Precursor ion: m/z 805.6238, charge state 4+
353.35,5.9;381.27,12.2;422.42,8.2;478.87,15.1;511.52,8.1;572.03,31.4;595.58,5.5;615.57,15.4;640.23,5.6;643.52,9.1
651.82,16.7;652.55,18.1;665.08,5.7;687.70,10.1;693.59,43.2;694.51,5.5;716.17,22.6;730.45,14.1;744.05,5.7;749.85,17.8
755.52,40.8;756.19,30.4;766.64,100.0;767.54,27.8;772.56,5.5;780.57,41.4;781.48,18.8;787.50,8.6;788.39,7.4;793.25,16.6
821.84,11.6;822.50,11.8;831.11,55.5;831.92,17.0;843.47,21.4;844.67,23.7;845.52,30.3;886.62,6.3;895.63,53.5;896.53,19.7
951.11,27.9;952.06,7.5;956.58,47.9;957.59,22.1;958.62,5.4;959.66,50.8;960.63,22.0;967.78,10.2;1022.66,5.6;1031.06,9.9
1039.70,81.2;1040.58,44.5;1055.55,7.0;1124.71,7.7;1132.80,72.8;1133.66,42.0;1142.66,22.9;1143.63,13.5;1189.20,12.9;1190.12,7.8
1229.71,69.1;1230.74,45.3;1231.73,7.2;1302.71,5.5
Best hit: RYPNAQLLWC(+57.02)QEEPMNMGAYMHVQPR, probability 99%
Modifications: carbamidomethylation on C10; Chemical formula: C140H211N41O39S4; Calculated monoisotopic mass: 3218.4671 Da; Error: -0.3 ppm; Bonds covered: 10 of 25; Organism: Chlamydomonas reinhardtii; Measured neutral mass: 3218.466 Da
Identified fragments: {"y10++": 595.58, "y13++ +PMN": 766.64, "y13+++": 511.52, "y14++ +E": 831.11, "y15++ +E": 895.63, "y16++ +Q": 959.66, "y16+++": 640.23, "y17++ +C(+57.02)": 1039.70, "y17+++": 693.59, "y18++ +W": 1132.80, "y18+++": 755.52, "y19++ +L": 1189.20, "y19+++": 793.25, "y24+++": 967.78, "b6": 730.45, "b7 +L": 843.47, "b7++": 422.42, "b8 +L": 956.58, "b8++": 478.87, "b9 +W": 1142.66, "b9++": 572.03, "b10 +C(+57.02)": 1302.71, "b10++": 651.82, "b11++ +Q": 716.17, "b12++ +E": 780.57, "y15-H2O++": 886.62, "b9-H2O": 1124.71, "b8 iso1": 957.59, "b9 iso1": 1143.63}

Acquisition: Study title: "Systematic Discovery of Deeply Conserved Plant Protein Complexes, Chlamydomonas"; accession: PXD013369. The origin of the sample is Chlamydomonas reinhardtii. The sample: run type: fraction series; material: whole cells; fraction: 50. Digestion was done with trypsin. Fragmentation type: CID. MS2 resolution: low (0.5 m/z tolerance).